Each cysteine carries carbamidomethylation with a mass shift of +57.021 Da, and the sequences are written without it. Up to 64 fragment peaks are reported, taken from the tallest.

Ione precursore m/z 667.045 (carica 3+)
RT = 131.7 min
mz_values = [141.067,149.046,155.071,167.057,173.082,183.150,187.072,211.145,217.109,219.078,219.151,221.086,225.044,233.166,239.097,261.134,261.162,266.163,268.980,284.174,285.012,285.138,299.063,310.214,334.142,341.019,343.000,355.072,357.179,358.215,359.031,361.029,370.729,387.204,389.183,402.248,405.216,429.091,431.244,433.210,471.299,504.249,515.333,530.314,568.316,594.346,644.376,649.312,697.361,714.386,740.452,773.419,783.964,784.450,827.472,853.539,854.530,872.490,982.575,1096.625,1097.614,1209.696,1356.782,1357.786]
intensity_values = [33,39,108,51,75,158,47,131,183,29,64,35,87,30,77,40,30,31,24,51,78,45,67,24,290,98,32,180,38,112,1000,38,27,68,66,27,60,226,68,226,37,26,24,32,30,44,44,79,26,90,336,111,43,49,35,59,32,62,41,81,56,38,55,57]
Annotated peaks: y2 +HK = 284.174; y3 +F = 431.244; y4 +V = 530.314; y6 +PL = 740.452; y6++ = 370.729; y7 +I = 853.539; y8 +E = 982.575; y9 +N = 1096.625; y10 +L = 1209.696; y11 +F = 1356.782; y13++ +PI = 783.964; b2 +AD = 187.072; b3 +F = 334.142; b4 +V = 433.210; y2-H2O = 266.163; a4 = 405.216; internal VPI = 310.214; internal LNE = 357.179; internal PIF = 358.215; internal PIFL = 471.299; internal FLNE = 504.249; internal PLVFH = 594.346; internal PIFLNE = 714.386; y11 isotope = 1357.786
Hits:
1. ADFVPIFLNEIPLVFHK (confident, 99%)
Mods: none | Chemical formula: C99H147N21O23 | Backbone bonds with an ion: 12 of 16 | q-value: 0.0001 | Source protein: Acetyl-CoA hydrolase, putative (IscW_ISCW023591, B7QJI4) | Position in protein: 136-152 | Measured neutral mass: 1998.113 Da | Order taken from the database: A1-D2, P5-I6, P12-L13, H16-K17

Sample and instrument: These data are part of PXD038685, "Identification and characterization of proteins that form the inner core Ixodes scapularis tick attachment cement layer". Organisms in this study: Ixodes scapularis and Oryctolagus cuniculus. Digestion protease: trypsin. The peptides were measured on Q Exactive HF.